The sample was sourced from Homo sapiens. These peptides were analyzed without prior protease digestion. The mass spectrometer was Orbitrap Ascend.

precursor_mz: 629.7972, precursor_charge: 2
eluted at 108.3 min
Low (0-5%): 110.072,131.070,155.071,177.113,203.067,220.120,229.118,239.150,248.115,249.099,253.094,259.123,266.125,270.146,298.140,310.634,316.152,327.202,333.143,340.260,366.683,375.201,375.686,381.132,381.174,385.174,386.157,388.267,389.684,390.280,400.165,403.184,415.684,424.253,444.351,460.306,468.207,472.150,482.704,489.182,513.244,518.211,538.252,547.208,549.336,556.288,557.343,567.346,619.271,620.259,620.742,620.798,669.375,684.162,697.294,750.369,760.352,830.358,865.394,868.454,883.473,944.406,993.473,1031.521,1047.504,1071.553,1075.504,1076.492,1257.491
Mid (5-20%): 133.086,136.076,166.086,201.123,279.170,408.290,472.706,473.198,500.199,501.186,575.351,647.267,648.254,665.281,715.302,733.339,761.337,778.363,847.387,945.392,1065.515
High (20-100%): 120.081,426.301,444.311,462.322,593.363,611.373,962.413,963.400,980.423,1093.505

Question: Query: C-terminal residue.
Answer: F, that is, phenylalanine.

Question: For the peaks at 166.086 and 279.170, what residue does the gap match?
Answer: The residue matching the gap of 113.084 is leucine or isoleucine (L/I), residue mass 113.084.

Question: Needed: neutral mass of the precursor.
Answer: First m/z − 1.00728, then × 2: 1257.580 Da.

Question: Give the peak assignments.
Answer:
110.072 immonium H
120.081 immonium F
166.086 y1+
201.123 int(LS)
203.067 int(SD)
229.118 int(DL)
248.115 b2-H2O+
249.099 b2-NH3+
253.094 int(HD)
266.125 b2+
279.170 y2+
298.140 int(LSD-H2O)
316.152 int(LSD)
333.143 b5++
381.174 b6-NH3++
385.174 b3-H2O+
386.157 b3-NH3+
389.684 b6++
400.165 int(HDF)
403.184 b3+
500.199 b4-H2O+
501.186 b4-NH3+
513.244 int(HDFL)
518.211 b4+
538.252 b9-H2O++
647.267 b5-H2O+
648.254 b5-NH3+
665.281 b5+
750.369 a6+
760.352 b6-H2O+
761.337 b6-NH3+
778.363 b6+
847.387 b7-H2O+
865.394 b7+
962.413 b8-H2O+
963.400 b8-NH3+
980.423 b8+
993.473 y8+
1065.515 a9+
1075.504 b9-H2O+
1093.505 b9+

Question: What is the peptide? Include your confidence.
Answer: {"QHHDFLSDLF": "99%"}

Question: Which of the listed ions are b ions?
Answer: b2, b3, b4, b5, b6, b7, b8 and b9.

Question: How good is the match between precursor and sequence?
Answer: Using the theoretical m/z of 629.7962, one obtains an error of +1.6 ppm.

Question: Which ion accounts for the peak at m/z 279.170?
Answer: Identity of m/z 279.170: y2+ - the last 2 residues (LF), charge 1+.